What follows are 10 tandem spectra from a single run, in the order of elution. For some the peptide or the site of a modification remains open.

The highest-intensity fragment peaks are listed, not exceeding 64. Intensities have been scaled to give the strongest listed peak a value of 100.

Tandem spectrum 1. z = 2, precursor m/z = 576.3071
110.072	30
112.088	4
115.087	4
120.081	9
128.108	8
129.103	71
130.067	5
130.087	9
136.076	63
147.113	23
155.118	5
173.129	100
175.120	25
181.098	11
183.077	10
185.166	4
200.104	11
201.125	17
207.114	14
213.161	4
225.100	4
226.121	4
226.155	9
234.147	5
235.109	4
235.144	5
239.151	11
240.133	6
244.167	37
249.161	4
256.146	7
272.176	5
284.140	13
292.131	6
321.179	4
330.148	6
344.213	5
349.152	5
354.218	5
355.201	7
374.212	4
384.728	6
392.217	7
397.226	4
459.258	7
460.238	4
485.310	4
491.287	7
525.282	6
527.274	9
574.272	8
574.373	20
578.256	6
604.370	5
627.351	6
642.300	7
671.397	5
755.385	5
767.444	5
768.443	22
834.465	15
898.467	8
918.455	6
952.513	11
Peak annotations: y1+ (147.113) | y2+ (234.147) | y3+ (321.179) | y4+ (392.217) | y5+ (491.287) | y6+ (604.370) | y7+ (767.444) | y9+ (952.513) | b2+ (200.104) | y1-H2O+ (129.103) | y1-NH3+ (130.087) | b2-NH3+ (183.077) | GQY internal (349.152) | imm. Y (136.076)
Rank 1: AQGQYIVASSK
Estimated probability: 99%
Modified residues: none; Chemical formula: C50H82N14O17; Precursor error: +1.2 ppm; Matched intensity: 31%; Backbone bonds with an ion: 8 of 10; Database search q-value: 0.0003

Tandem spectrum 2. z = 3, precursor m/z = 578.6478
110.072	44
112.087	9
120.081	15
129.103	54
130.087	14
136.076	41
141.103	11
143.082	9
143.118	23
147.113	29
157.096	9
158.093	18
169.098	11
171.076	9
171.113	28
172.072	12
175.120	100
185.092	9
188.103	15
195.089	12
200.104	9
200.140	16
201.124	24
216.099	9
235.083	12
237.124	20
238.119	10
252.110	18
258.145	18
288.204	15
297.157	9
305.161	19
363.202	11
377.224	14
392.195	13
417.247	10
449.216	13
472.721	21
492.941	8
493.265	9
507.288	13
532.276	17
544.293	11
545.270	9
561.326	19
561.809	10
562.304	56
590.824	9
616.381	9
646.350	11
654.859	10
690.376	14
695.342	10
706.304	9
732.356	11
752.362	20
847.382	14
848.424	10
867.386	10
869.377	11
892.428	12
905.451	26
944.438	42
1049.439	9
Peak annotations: y1+ (147.113) | y5+ (616.381) | y6++ (377.224) | y10++ (590.824) | y11++ (654.859) | y12++ (690.376) | y13+++ (492.941) | b2+ (171.113) | b3+ (258.145) | y1-H2O+ (129.103) | y1-NH3+ (130.087) | y3-NH3++ (200.140) | y11-NH3++ (646.350) | a2+ (143.118) | PAQ internal (297.157) | imm. H (110.072) | imm. R-NH3 (112.087)
Rank 1: VASPAQAQEVHAELRK
Estimated probability: 99%
Modified residues: none; Chemical formula: C74H124N24O24; Precursor error: -0.3 ppm; Matched intensity: 29%; Backbone bonds with an ion: 8 of 15; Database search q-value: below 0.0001

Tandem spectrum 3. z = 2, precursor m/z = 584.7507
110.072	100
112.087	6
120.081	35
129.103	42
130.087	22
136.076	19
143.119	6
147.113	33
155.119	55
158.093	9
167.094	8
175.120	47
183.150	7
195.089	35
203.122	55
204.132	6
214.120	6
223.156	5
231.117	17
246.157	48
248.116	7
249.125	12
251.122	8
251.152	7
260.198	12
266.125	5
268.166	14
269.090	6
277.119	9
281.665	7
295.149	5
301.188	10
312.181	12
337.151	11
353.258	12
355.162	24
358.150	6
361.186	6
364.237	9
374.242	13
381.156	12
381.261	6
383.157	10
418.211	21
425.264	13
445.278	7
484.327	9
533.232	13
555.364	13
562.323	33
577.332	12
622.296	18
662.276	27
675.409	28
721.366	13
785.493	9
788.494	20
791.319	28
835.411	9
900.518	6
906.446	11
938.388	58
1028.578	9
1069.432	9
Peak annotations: y1+ (175.120) | y2+ (246.157) | y3+ (361.186) | y4+ (418.211) | y5+ (533.232) | y6+ (662.276) | y7+ (791.319) | y8+ (938.388) | y9+ (1069.432) | b2+ (231.117) | y1-NH3+ (158.093) | a2+ (203.122) | imm. R-NH3 (112.087) | imm. F (120.081)
Rank 1: VMFEEDGDAR
Estimated probability: 99%
Modified residues: none; Chemical formula: C48H73N13O19S; Precursor error: +0.2 ppm; Matched intensity: 33%; Backbone bonds with an ion: 9 of 9; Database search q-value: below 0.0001

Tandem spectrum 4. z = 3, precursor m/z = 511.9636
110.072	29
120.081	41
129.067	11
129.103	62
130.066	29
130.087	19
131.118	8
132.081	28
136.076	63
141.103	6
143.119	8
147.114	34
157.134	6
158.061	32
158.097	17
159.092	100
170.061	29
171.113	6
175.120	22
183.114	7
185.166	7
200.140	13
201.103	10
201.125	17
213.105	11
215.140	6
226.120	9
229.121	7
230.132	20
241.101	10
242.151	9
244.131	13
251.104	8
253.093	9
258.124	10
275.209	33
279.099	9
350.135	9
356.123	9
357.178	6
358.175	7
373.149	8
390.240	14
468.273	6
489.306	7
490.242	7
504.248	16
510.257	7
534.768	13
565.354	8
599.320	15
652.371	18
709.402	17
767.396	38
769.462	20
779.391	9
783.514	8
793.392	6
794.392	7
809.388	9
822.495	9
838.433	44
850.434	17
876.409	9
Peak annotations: y1+ (147.114) | y5+ (565.354) | y6+ (652.371) | y7+ (709.402) | y8+ (822.495) | b2+ (242.151) | b5+ (599.320) | y1-H2O+ (129.103) | y1-NH3+ (130.087) | imm. H (110.072)
Rank 1: LQTQQILGSPIAHK
Estimated probability: 90%
Modified residues: none; Chemical formula: C68H116N20O20; Precursor error: +1.0 ppm; Matched intensity: 20%; Backbone bonds with an ion: 7 of 13; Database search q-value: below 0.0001

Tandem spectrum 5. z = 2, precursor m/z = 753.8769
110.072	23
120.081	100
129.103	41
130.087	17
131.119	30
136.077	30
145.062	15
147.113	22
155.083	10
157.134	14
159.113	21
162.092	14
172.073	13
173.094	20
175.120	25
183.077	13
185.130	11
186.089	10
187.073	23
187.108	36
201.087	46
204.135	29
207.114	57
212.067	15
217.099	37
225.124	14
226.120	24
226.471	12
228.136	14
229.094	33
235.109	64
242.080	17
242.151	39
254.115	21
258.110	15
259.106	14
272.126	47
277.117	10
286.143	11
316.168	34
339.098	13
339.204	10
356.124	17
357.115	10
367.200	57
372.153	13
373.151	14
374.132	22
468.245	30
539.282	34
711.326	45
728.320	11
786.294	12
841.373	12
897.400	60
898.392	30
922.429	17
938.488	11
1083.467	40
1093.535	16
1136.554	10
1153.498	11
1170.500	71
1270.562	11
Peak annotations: y1+ (147.113) | y8+ (922.429) | y10+ (1136.554) | b2+ (242.151) | y1-H2O+ (129.103) | y1-NH3+ (130.087) | b2-NH3+ (225.124) | imm. F (120.081)
Rank 1: LQETIDDFNANVK
Estimated probability: 90%
Modified residues: none; Chemical formula: C65H103N17O24; Precursor error: +2.0 ppm; Matched intensity: 16%; Backbone bonds with an ion: 4 of 12; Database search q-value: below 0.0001
Probably co-isolated: FSVSGEGEGDATYGK, charge 2, m/z 752.33; its peaks: y2+ (204.135) | b2+ (235.109) | y3+ (367.200) | y4+ (468.245) | y5+ (539.282) | y7+ (711.326) | y9+ (897.400)

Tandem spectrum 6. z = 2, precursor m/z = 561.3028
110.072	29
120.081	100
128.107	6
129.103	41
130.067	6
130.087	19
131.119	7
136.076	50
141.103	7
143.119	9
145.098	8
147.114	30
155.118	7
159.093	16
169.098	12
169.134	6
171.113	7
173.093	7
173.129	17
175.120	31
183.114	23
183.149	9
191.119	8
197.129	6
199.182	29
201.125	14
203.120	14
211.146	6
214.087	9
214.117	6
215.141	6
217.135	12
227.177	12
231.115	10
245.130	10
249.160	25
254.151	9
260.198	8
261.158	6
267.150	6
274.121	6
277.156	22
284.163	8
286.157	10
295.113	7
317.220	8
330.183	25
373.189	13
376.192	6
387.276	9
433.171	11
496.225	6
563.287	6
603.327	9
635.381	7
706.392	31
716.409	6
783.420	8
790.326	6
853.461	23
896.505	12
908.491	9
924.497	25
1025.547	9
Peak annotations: y1+ (147.114) | y2+ (260.198) | y5+ (635.381) | y7+ (908.491) | b3+ (214.117) | y1-H2O+ (129.103) | y1-NH3+ (130.087) | VSW internal (373.189) | imm. F (120.081) | imm. W (159.093)
Rank 1: GGVSWVEFLK
Estimated probability: 90%
Modified residues: none; Chemical formula: C54H80N12O14; Precursor error: -0.6 ppm; Matched intensity: 27%; Backbone bonds with an ion: 4 of 9; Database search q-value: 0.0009

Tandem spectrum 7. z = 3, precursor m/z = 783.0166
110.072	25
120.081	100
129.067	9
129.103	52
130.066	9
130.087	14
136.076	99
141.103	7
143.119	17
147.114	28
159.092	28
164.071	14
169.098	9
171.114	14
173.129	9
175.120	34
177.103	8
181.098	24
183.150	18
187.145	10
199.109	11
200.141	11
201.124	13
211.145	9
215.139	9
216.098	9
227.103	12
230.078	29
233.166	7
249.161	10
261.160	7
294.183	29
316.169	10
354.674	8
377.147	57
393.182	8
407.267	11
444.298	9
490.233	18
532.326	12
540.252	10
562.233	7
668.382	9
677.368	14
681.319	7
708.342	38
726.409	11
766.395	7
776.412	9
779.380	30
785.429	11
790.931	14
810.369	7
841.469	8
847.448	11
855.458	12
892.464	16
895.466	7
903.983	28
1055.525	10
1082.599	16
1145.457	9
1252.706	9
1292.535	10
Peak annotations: y1+ (147.114) | y3+ (393.182) | y4+ (540.252) | y6+ (708.342) | y6++ (354.674) | y7+ (779.380) | y8+ (892.464) | y9+ (1055.525) | b10+ (1145.457) | b11+ (1292.535) | y1-H2O+ (129.103) | y1-NH3+ (130.087) | PAF internal (316.169) | FDN internal (377.147) | PAFMD internal (562.233) | imm. F (120.081) | imm. Y (136.076)
Rank 1: KYDFDNTM[Oxidation]GGFYIAPAFMDK
Estimated probability: 90%
Modified residues: oxidation on M8; Chemical formula: C108H151N23O32S2; Precursor error: -2.4 ppm; Matched intensity: 45%; Backbone bonds with an ion: 8 of 19; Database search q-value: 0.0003

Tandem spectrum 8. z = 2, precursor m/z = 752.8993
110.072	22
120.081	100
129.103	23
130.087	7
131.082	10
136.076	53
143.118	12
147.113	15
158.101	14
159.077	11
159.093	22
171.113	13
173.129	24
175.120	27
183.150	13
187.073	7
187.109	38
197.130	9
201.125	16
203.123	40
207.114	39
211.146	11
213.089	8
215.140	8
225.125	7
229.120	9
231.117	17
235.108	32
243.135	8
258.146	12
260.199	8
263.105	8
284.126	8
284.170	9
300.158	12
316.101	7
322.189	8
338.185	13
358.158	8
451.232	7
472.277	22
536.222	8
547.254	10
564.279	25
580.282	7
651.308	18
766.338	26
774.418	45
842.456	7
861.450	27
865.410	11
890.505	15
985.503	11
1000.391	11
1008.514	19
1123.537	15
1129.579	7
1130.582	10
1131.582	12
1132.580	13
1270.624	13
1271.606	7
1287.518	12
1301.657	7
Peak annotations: y1+ (147.113) | y2+ (260.199) | y4+ (472.277) | y7+ (842.456) | b2+ (159.077) | b10+ (1130.582) | y1-H2O+ (129.103) | y1-NH3+ (130.087) | a2+ (131.082) | imm. Y (136.076) | b10+ M+1 (1131.582) | b10+ M+2 (1132.580)
Rank 1: SALDYLELQPDLK
Estimated probability: 90%
Modified residues: none; Chemical formula: C68H109N15O23; Precursor error: +1.3 ppm; Matched intensity: 18%; Backbone bonds with an ion: 6 of 12; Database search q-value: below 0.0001

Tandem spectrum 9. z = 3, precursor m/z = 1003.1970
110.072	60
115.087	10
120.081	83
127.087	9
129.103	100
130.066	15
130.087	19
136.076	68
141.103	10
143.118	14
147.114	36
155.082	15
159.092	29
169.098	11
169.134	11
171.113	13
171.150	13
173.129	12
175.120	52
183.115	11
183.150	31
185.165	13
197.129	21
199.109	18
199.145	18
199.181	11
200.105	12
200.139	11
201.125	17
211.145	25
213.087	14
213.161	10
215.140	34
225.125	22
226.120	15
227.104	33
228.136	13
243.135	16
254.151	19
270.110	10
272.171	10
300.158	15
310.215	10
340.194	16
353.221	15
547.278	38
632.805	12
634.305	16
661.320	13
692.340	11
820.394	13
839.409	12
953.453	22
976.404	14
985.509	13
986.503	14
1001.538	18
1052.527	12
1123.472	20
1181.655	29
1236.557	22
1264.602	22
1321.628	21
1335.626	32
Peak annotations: y1+ (175.120) | y2+ (272.171) | y11+ (1181.655) | b2+ (199.145) | a2+ (171.150) | imm. F (120.081)
Rank 1: VVLNPNKPPMQANFFEPAAIESIDIPR
Estimated probability: 60%

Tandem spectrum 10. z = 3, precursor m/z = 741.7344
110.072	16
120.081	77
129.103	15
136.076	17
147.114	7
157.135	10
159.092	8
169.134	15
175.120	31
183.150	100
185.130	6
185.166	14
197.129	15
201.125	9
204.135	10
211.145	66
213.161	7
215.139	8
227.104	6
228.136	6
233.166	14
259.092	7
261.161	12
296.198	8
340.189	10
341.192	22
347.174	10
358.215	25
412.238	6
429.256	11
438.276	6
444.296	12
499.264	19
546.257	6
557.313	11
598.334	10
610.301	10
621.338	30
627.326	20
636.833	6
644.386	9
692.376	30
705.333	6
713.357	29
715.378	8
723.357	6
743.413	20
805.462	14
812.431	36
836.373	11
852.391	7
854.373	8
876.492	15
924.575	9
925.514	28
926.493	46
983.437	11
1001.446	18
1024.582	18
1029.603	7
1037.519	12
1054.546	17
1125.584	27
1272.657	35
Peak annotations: y1+ (175.120) | y5+ (621.338) | y6+ (692.376) | y7+ (805.462) | y8+ (876.492) | b2+ (261.161) | b6+ (644.386) | a2+ (233.166) | LPF internal (358.215) | PFSVD internal (546.257) | imm. F (120.081)
Rank 1: LFVGNLPFSVDSAALAGLFER
Estimated probability: 90%
Modified residues: none; Chemical formula: C104H159N25O29; Precursor error: +3.5 ppm; Matched intensity: 23%; Backbone bonds with an ion: 7 of 20; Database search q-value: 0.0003

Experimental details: The sample was digested using trypsin. Peptide fragmentation: HCD.